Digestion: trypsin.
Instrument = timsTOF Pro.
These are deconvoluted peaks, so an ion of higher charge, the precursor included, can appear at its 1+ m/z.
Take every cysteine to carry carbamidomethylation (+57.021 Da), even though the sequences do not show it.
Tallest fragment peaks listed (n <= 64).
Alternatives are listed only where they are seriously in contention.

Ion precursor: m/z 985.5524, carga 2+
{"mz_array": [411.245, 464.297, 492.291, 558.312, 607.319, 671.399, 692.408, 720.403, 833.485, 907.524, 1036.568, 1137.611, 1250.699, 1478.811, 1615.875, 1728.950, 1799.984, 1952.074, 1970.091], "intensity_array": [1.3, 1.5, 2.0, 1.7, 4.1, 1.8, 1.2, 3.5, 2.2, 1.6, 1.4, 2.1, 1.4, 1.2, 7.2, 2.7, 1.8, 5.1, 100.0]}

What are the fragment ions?
1970.09 precursor | 1615.88 y13 | 607.32 b6 | 720.40 b7 | 1728.95 y14 | 833.49 b8 | 1137.61 y9 | 492.29 b5 | 671.40 y5 | 1799.98 y15 | 558.31 y4 | 907.52 y7 | 464.30 a5 | 1036.57 y8 | 1250.70 y10 | 411.25 y3 | 692.41 a7 | 1478.81 y12

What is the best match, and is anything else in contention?
1. GLALHDILTEVHLFVHR | 99%

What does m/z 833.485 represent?
The ion b8 accounts for m/z 833.485: the first 8 residues (GLALHDIL), charge 1+.

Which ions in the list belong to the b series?
b5, b6, b7 and b8.

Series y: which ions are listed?
y3, y4, y5, y7, y8, y9, y10, y12, y13, y14 and y15.

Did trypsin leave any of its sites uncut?
None were missed.